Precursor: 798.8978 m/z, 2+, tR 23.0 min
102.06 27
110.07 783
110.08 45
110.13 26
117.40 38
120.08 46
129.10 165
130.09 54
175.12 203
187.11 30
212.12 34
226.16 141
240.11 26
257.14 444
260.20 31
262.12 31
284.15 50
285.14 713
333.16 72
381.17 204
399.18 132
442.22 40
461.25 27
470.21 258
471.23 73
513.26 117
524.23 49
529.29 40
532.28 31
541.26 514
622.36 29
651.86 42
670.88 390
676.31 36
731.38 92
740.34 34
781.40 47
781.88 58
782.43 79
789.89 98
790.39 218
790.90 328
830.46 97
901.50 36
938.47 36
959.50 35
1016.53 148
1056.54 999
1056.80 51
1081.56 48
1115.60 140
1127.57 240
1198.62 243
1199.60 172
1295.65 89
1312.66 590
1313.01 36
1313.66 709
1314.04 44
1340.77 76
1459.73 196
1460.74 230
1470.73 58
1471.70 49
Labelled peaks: 175.12 -> y1; 532.28 -> y4; 731.38 -> y6; 830.46 -> y7; 959.50 -> y8; 1056.54 -> y9; 1127.57 -> y10; 1198.62 -> y11; 1312.66 -> y12; 1459.73 -> y13; 285.14 -> b2; 399.18 -> b3; 470.21 -> b4; 541.26 -> b5; 1295.65 -> y12-NH3; 381.17 -> b3-H2O; 524.23 -> b5-NH3; 257.14 -> a2; 442.22 -> a4; 513.26 -> a5; 789.89 -> prec-H2O^2; 790.39 -> prec-NH3^2; 333.16 -> internal-FNA; 102.06 -> E immonium; 110.07 -> H immonium; 120.08 -> F immonium; 1313.66 -> y12 iso1; 1460.74 -> y13 iso1
Sequence: HFNAAPEVAQELDR
Certainty: firm, 99%
Lower-ranked matches: nothing close
PTMs: none | Elemental formula: C69H105N21O23 | Theoretical neutral mass: 1595.7692 Da | Matched intensity: 73% | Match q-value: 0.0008 | Protein match: Small ribosomal subunit protein bS6 (rpsF, A0A1M6D3X8) | Residues: 64-77 | Measured neutral mass: 1595.781 Da | Stretches of unproven order: A9-Q10, E11-D13

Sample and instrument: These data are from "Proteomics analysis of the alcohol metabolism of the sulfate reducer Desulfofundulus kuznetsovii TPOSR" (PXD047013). Source organism: Desulfofundulus sp. TPOSR. Sample conditions: strain: TPOSR (DSM 110707); genome: GCF_011393055.1; material: cells; treatment: methanol (20 mM) as electron donor; time: mid-exponential phase. Digested with trypsin. Instrument = Orbitrap Exploris 480; fragmentation = HCD.